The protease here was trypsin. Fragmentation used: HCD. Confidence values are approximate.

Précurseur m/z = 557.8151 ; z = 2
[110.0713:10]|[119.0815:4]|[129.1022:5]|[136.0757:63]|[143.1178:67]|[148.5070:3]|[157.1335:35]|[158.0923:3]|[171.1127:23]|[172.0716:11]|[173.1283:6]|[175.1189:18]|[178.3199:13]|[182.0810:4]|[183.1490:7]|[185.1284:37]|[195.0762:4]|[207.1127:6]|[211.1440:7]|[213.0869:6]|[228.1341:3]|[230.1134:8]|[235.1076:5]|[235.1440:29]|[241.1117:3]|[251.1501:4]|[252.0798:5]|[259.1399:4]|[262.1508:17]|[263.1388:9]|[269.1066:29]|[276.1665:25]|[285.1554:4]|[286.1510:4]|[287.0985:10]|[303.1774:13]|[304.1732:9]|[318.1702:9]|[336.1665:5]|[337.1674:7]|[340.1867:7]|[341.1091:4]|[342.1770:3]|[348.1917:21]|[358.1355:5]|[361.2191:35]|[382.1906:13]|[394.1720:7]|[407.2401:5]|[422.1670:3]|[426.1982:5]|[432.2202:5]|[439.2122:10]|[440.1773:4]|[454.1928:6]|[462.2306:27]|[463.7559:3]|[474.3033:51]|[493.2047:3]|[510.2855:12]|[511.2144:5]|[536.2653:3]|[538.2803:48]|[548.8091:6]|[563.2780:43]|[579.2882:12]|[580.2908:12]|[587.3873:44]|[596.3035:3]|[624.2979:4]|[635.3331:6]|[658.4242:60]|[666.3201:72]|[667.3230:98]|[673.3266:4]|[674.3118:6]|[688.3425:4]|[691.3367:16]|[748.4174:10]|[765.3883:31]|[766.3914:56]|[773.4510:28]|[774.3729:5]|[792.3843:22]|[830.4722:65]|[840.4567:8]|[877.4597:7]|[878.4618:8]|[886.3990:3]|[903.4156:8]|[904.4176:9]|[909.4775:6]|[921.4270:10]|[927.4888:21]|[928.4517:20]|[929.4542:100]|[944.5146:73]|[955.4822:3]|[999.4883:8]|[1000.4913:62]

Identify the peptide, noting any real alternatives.
GLNGDALIVSR
Confidence: very high

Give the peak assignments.
a2 = 143.1178; y1-NH3 = 158.0923; b2 = 171.1127; y1 = 175.1189; y2 = 262.1508; b3 = 285.1554; internal NGD = 287.0985; b4 = 342.1770; internal NGDA = 358.1355; y3 = 361.2191; b5-NH3 = 440.1773; y9-H2O++ = 463.7559; y4 = 474.3033; b6-NH3 = 511.2144; prec-H2O++ = 548.8091; y5 = 587.3873; b7-NH3 = 624.2979; y6 = 658.4242; y7 = 773.4510; y8 = 830.4722; y9-NH3 = 927.4888; y9 = 944.5146
Another precursor seems to contribute: IAYVSFEQR (2+, m/z 556.79): b2 = 185.1284; y2 = 303.1774; b3 = 348.1917; y3 = 432.2202; y4 = 579.2882; y5 = 666.3201; y6 = 765.3883; y7 = 928.4517; y8 = 999.4883